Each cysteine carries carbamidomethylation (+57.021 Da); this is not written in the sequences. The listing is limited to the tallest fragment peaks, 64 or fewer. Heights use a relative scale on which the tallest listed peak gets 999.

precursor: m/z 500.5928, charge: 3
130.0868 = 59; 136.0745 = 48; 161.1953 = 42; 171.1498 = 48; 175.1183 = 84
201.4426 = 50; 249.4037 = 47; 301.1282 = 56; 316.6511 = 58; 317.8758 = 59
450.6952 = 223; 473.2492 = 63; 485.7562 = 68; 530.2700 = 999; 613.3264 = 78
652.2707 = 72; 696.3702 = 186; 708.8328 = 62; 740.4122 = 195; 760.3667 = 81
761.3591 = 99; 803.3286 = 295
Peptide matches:
#1 RGTTGGPLM(ox)TDHLK (0.90)
Modified residues: oxidation on M9
Calculated mass: 1498.7562 Da
Organism: Trichoplusia ni
Order not shown by the fragments: R1-G5, P7-L8, T10-K14
What each peak is:
130.0868 = 59 = y1-NH3; 136.0745 = 48 = unknown; 161.1953 = 42 = unknown; 171.1498 = 48 = unknown; 175.1183 = 84 = unknown
201.4426 = 50 = unknown; 249.4037 = 47 = unknown; 301.1282 = 56 = unknown; 316.6511 = 58 = unknown; 317.8758 = 59 = unknown
450.6952 = 223 = unknown; 473.2492 = 63 = b5; 485.7562 = 68 = y8²⁺; 530.2700 = 999 = b6; 613.3264 = 78 = y5
652.2707 = 72 = unknown; 696.3702 = 186 = y6-CH4SO; 708.8328 = 62 = unknown; 740.4122 = 195 = b8; 760.3667 = 81 = y6
761.3591 = 99 = unknown; 803.3286 = 295 = unknown

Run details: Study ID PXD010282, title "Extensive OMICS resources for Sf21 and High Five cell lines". Organisms in this study: Spodoptera frugiperda and Trichoplusia ni. The sample: strain: High Five; material: cells; extract: tryptic peptides, high pH reversed-phase prefractionated; method: MaxQuant Andromeda peak list, HCD FTMS. Peptides were produced with trypsin as the protease. Charge deconvolution was applied to those fragments whose charge was readable.